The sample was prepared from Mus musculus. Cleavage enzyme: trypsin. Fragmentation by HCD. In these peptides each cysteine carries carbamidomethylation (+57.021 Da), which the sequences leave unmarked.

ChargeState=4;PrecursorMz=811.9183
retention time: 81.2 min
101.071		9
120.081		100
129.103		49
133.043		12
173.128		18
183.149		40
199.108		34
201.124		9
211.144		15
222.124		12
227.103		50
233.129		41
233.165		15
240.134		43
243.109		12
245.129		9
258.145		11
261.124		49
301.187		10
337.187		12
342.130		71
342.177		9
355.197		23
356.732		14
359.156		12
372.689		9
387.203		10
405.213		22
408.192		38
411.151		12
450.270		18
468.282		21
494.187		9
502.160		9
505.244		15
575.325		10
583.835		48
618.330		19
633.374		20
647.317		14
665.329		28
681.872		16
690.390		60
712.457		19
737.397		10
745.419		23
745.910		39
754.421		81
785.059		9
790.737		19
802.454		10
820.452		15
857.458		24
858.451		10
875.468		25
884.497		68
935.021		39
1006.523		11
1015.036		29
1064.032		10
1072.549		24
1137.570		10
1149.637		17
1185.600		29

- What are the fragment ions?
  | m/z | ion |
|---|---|
| 301.19 | y3 +GPK |
| 712.46 | y6 +RVR |
| 356.73 | y6^2+ |
| 583.84 | y10^2+ |
| 633.37 | y11^2+ +V |
| 690.39 | y12^2+ +N |
| 754.42 | y13^2+ +Q |
| 884.50 | y15^2+ +FI |
| 935.02 | y16^2+ +T |
| 1015.04 | y17^2+ +C |
| 1072.55 | y18^2+ +D |
| 1185.60 | y20^2+ +PE |
| 790.74 | y20^3+ |
| 258.15 | b2 +EK |
| 355.20 | b3 +P |
| 665.33 | b5 +YF |
| 875.47 | b7 +PI |
| 129.10 | y1-H2O |
| 1149.64 | y10-NH3 |
| 575.33 | y10-NH3^2+ |
| 681.87 | y12-NH3^2+ |
| 745.42 | y13-H2O^2+ |
| 745.91 | y13-NH3^2+ |
| 802.45 | y14-NH3^2+ |
| 1006.52 | y17-NH3^2+ |
| 1064.03 | y18-NH3^2+ |
| 240.13 | b2-H2O |
| 337.19 | b3-H2O |
| 647.32 | b5-H2O |
| 372.69 | b6-H2O^2+ |
| 857.46 | b7-H2O |
| 183.15 | int PI-CO |
| 199.11 | int PE-CO |
| 211.14 | int PI |
| 227.10 | int PE |
| 233.13 | int PY-CO |
| 243.11 | int QN |
| 245.13 | int FP |
| 261.12 | int PY |
| 342.13 | int PED |
| 342.18 | int QNV |
| 408.19 | int PYF |
| 502.16 | int PEDC |
| 505.24 | int PYFP |
| 618.33 | int PYFPI |
| 101.07 | imm. Q |
| 120.08 | imm. F |
| 133.04 | imm. C(cam) |

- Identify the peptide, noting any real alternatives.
  1. EKPYFPIPEDCTFIQNVPLEDRVRGPK (0.99)

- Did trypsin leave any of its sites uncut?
  2, namely after R22 and R24.

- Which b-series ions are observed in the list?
  b2, b3, b5 and b7.

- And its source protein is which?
  Heterogeneous nuclear ribonucleoprotein U (Hnrnpu, Q8VEK3), residues 439 to 465.